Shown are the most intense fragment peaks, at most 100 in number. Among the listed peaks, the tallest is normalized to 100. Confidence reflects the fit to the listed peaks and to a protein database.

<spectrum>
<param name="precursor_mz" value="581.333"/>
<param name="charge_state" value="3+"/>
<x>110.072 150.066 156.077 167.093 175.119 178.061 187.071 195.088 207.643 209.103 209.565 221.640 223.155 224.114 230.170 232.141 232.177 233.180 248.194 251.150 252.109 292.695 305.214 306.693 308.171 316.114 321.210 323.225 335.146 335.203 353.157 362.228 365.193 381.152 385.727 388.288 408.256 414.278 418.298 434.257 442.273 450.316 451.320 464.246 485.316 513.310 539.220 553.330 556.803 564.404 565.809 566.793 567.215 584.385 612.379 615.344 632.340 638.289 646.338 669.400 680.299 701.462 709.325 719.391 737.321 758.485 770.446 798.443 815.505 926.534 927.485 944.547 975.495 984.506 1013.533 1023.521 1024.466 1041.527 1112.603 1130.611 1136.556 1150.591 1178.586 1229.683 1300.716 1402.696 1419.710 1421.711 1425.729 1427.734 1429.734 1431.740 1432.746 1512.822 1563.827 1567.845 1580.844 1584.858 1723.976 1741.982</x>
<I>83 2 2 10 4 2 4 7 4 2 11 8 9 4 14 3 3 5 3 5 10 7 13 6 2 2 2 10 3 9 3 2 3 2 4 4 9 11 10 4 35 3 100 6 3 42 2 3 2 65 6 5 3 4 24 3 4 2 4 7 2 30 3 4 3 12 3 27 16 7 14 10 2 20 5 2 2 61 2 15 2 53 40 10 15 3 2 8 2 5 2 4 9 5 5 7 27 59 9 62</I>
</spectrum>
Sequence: [+304.2071]-HAVGEEGGHIK[+304.2071] (prob. 99%)
Elemental formula: C64[13C]14H126N18[15N]4O22
Monoisotopic mass: 1740.9768 Da
Backbone bonds with an ion: 10 of 10
From protein: Titin (TTN, A0A9F5I8Y1)
Protein positions: 30870-30880
Measured neutral mass: 1740.977 Da
Peptide ends: one end was not made by the enzyme
Fragment assignments: [(110.072, "immonium H"), (167.093, "internal GH-CO"), (187.071, "internal GE"), (195.088, "internal GH"), (221.640, "b1++"), (223.155, "internal HI-CO"), (251.150, "internal HI"), (252.109, "internal GGH"), (305.214, "intact tag"), (306.693, "b3++"), (308.171, "internal GHI"), (316.114, "internal GEE"), (335.203, "b4++"), (365.193, "internal GGHI"), (381.152, "internal EGGH"), (408.256, "y5++"), (414.278, "a1"), (442.273, "b1"), (451.320, "y1"), (464.246, "b6++"), (485.316, "a2"), (513.310, "b2"), (556.803, "y8-H2O++"), (564.404, "y2"), (565.809, "y8++"), (584.385, "a3"), (612.379, "b3"), (615.344, "y9++"), (646.338, "b10++"), (669.400, "b4"), (701.462, "y3"), (758.485, "y4"), (770.446, "a5"), (798.443, "b5"), (815.505, "y5"), (926.534, "y6-H2O"), (927.485, "b6"), (944.547, "y6"), (984.506, "b7"), (1013.533, "a8"), (1023.521, "b8-H2O"), (1041.527, "b8"), (1112.603, "y8-H2O"), (1130.611, "y8"), (1150.591, "a9"), (1178.586, "b9"), (1229.683, "y9"), (1300.716, "y10"), (1741.982, "precursor")]

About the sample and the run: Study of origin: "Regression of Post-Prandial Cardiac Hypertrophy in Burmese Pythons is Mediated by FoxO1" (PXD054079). Derived from Python bivittatus. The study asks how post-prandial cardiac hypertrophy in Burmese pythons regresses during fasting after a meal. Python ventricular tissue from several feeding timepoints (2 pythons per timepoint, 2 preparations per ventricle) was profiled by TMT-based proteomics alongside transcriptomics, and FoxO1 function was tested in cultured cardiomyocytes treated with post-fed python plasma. Conditions of this sample: material: heart ventricle tissue; mixed: pooled feeding timepoints (TMT multiplex). Peptides were generated by digestion with trypsin. Spectra were acquired on Q Exactive HF-X. Where isotope peaks gave a fragment's charge, it was converted to its singly charged m/z.